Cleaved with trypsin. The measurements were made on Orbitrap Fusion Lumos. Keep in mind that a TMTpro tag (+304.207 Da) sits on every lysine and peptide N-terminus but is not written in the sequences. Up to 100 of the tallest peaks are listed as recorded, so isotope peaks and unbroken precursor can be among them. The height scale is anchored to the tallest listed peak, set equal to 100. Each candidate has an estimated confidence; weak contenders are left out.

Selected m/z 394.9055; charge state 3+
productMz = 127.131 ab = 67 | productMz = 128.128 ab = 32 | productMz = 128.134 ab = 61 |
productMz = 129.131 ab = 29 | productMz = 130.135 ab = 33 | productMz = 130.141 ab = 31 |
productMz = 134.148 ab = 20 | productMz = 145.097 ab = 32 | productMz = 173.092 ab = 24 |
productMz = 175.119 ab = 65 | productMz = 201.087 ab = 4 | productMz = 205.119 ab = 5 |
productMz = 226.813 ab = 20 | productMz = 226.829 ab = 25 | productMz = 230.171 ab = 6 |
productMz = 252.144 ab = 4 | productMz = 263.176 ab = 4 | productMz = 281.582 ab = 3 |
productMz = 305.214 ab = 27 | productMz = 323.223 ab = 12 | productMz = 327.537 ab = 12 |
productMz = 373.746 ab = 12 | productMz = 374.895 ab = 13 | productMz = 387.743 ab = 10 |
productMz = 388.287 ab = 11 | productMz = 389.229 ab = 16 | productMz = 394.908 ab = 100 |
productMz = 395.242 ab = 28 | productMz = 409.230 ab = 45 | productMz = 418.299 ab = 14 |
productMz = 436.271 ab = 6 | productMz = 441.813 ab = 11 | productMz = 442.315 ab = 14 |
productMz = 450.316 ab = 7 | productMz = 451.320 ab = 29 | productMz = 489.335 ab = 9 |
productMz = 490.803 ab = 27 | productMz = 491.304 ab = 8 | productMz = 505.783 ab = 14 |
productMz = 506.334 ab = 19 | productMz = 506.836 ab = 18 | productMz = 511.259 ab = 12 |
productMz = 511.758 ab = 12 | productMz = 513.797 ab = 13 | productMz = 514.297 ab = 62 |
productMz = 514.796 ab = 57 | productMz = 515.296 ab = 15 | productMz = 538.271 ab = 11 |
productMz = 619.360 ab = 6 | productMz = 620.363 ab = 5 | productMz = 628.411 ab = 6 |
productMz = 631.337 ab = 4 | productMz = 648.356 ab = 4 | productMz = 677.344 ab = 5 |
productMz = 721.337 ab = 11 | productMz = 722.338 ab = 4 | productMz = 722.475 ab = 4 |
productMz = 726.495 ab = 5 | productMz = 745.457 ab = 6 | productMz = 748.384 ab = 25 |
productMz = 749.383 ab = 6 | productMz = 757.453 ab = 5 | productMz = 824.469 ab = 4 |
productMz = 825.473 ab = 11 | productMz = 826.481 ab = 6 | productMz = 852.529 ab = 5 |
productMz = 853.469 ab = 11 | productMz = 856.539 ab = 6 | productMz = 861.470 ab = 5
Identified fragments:
y1 +R	175.119
y3 +PH	409.230
y3^2+	205.119
y4 +E	538.271
b1 +L	418.299
b2 +A	489.335
b3^2+ +R	323.223
b4^2+ +E	387.743
b5^2+ +P	436.271
y5-NH3	677.344
y6-NH3	748.384
b3-NH3	628.411
b4-NH3	757.453
parent-NH3^3+	389.229
parent^3+	394.908
intact tag	305.214
reporter ion	127.131
reporter ion	128.128
reporter ion	128.134
reporter ion	129.131
reporter ion	130.135
reporter ion	130.141
reporter ion	134.148
parent^3+ iso1	395.242
y6-NH3 iso1	749.383
Candidate sequences:
- LAREPHR (0.99)
Mass error: -0.6 ppm
Share of listed intensity explained: 53%
Cleavages seen: 6 of 6
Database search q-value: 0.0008
Observed mass: 1181.695 Da